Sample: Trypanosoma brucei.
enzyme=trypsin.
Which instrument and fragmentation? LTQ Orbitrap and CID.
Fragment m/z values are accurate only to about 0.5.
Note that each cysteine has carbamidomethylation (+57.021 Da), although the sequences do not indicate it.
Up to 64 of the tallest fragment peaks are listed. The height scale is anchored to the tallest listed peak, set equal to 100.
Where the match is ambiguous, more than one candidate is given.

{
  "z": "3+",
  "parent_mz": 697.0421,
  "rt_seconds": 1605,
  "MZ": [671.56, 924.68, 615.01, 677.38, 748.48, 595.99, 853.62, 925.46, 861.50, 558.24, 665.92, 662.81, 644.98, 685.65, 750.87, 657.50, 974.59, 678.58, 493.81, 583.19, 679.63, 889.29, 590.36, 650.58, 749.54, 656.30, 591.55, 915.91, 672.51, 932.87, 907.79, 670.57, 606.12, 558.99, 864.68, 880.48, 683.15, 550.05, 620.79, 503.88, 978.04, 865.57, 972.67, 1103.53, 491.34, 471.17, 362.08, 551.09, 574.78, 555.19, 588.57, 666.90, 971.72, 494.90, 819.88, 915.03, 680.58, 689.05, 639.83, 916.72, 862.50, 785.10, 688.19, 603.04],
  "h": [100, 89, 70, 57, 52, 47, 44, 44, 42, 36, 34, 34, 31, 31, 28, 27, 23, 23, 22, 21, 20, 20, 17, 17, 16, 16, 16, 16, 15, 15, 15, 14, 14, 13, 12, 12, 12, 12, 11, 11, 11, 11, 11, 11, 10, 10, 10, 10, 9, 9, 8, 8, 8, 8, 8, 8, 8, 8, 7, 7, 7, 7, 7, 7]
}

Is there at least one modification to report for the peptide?
None to report.

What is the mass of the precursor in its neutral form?
2088.104 Da, where the mass equals 3 times (m/z − 1.00728).

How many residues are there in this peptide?
20 amino acid residues.

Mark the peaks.
491.34 = y5, 590.36 = y6 +V, 677.38 = y7 +S, 748.48 = y8 +A, 861.50 = y9 +L, 974.59 = y10 +L, 620.79 = y12²⁺ +HE, 656.30 = y13²⁺ +A, 785.10 = y15²⁺ +EK, 853.62 = y16²⁺ +H, 889.29 = y17²⁺ +A, 924.68 = y18²⁺ +A, 493.81 = b9²⁺, 558.24 = b10²⁺ +E, 615.01 = b11²⁺ +L, 671.56 = b12²⁺ +L, 864.68 = b16²⁺, 595.99 = b17³⁺ +G, 749.54 = y8 M+1, 862.50 = y9 M+1

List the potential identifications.
LQAAHEKAHELLASVEGGTK
Assignment confidence: 99%
Lower-ranked matches: nothing close

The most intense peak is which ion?
m/z 671.56 is labelled b12²⁺, which refers to the first 12 residues (LQAAHEKAHELL), charge 2+.

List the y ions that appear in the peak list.
y5, y6, y7, y8, y9, y10, y12, y13, y15, y16, y17 and y18.

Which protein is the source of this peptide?
69 kDa paraflagellar rod protein (PFRA, P22225), residues 68 to 87 (not unique: other genes encoding it, 1).